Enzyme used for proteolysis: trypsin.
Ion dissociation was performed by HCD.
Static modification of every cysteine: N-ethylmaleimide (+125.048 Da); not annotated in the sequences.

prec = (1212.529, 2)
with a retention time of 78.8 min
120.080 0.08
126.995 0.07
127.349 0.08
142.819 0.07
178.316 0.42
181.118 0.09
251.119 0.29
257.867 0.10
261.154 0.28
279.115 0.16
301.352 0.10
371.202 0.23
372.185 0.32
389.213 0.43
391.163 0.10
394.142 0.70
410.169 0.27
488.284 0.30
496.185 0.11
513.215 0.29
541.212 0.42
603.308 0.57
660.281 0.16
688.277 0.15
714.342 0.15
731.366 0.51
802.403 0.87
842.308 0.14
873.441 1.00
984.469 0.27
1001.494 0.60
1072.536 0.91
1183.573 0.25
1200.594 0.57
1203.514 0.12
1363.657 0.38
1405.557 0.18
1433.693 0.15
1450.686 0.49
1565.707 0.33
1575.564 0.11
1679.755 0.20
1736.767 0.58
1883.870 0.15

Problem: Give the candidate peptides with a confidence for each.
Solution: MFDFFGNDSYQAQAAQDVQNK (prob. 0.99)

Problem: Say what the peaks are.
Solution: y2 (261.154); y3 (389.213); y4 (488.284); y5 (603.308); y6 (731.366); y7 (802.403); y8 (873.441); y9 (1001.494); y10 (1072.536); y11 (1200.594); y12 (1363.657); y13 (1450.686); y14 (1565.707); y15 (1679.755); y16 (1736.767); b2 (279.115); b3 (394.142); b4 (541.212); b5 (688.277); y3-H2O (371.202); y3-NH3 (372.185); y6-NH3 (714.342); y9-NH3 (984.469); y11-NH3 (1183.573); b7-NH3 (842.308); b12-H2O (1405.557); a2 (251.119); a4 (513.215); a5 (660.281); prec-H2O 2+ (1203.514); FDF internal (410.169); F immonium (120.080)